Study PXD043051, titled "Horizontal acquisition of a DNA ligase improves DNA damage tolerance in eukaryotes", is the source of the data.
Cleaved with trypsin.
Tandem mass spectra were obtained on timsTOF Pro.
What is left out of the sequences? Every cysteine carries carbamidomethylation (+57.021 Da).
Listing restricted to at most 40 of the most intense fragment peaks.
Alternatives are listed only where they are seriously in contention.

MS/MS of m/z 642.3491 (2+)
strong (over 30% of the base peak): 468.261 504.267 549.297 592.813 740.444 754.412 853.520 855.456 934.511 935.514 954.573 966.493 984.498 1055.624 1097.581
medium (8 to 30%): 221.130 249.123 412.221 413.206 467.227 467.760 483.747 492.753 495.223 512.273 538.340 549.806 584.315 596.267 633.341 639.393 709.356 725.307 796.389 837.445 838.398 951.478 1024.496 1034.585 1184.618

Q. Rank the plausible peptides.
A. VSIETIHDELK, 0.99

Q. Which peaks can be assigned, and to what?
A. int. TIHD at 467.227, y8-H2O++ at 483.747, y8++ at 492.753, int. IHDE at 495.223, y4 at 504.267, b5-H2O at 512.273, y9++ at 549.297, y10++ at 592.813, precursor-H2O++ at 633.341, y6 at 754.412, y7-H2O at 837.445, y7 at 855.456, y8-H2O at 966.493, y8 at 984.498, b9 at 1024.496, y9 at 1097.581, y10 at 1184.618

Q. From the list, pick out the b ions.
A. b9.

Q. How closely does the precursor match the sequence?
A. Calc. m/z 642.3457, error +5.3 ppm.